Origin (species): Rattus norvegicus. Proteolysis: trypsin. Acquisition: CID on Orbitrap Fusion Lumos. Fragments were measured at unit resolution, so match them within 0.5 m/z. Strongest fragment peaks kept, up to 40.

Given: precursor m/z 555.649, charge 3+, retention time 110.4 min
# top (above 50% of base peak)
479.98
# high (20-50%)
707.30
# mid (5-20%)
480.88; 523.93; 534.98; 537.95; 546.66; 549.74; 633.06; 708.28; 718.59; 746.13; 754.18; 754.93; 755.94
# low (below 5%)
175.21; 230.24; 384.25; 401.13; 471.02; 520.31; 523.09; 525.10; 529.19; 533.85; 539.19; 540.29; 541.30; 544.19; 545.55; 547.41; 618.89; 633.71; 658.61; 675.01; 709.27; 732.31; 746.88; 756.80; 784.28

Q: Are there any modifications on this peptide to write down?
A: Yes, it is modified: a TMT 6/10/11-plex tag on the N-terminus and a TMT 6/10/11-plex tag on K8.

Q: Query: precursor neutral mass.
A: The value is 1663.925 Da, the product of (m/z − 1.00728) and 3.

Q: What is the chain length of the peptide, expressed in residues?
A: Its length is 11 residues.

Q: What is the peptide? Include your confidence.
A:
1) (+229.16)-SAFGDLSK(+229.16)PER [good]

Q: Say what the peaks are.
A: 401.13 y3 | 479.98 y6²⁺ | 707.30 b5 | 633.06 b8²⁺ | 746.13 b10²⁺ | 384.25 y3-NH3 | 708.28 b5+i

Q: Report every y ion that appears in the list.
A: y3 and y6.

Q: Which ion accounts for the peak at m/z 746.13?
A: That peak, m/z 746.13, is b10²⁺: the first 10 residues (SAFGDLSKPE), charge 2+.

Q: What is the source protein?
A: Endoplasmic reticulum resident protein 44 (Erp44, A6KJF6), residues 193 to 203.

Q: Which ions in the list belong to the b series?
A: b5, b8 and b10.